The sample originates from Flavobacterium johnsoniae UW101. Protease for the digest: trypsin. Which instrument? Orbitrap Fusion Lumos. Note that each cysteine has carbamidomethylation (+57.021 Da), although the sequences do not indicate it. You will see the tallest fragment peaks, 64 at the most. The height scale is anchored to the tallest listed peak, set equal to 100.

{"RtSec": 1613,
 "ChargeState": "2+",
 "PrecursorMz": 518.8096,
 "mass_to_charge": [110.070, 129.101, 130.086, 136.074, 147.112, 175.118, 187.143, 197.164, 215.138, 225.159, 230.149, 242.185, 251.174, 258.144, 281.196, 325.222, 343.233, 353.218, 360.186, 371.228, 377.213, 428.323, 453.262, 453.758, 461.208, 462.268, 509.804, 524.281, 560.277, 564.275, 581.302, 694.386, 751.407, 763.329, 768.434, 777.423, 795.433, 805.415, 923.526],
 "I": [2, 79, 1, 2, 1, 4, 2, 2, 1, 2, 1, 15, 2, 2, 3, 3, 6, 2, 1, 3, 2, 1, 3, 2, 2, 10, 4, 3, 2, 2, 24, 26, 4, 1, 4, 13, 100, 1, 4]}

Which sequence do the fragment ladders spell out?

The precursor sits at m/z 518.8096 with charge 2+, so the neutral mass is 1035.605 Da.

y ions, from the C-terminus, starting at water plus a proton (19.018):
y1 175.118: +156.100 = R
y3 377.213: +202.095 = a gap, perhaps A + M, or T + T
y4 524.281: +147.068 = F
y5 581.302: +57.021 = G
y6 694.386: +113.084 = L/I
y7 795.433: +101.047 = T
y8 923.526: +128.093 = K
MH+ exceeds the last y ion by 113.09, corresponding to L/I

b ions, from the N-terminus, starting at a proton (1.007):
b2 242.185: +241.178 = a gap, perhaps K + L/I
b3 343.233: +101.048 = T

Together the steps give LKTLGF[202.095]R, with each open stretch written as its mass. L stands for leucine or isoleucine, which have the same mass.

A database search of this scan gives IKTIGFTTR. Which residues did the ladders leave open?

202.095 Da is TT, whose residues add up to 202.095.
Total: 1035.608 Da calculated, 1035.605 Da from the precursor.

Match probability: 99%
Assigned peaks:
175.12: y1
187.14: internal-TI-CO
215.14: internal-TI
225.16: b2-NH3
230.15: internal-KT
242.19: b2
325.22: b3-H2O
343.23: b3
360.19: y3-NH3
377.21: y3
453.26: y8-H2O++
453.76: y8-NH3++
462.27: y8++
509.80: precursor-H2O++
524.28: y4
564.28: y5-NH3
581.30: y5
694.39: y6
777.42: y7-H2O
795.43: y7
923.53: y8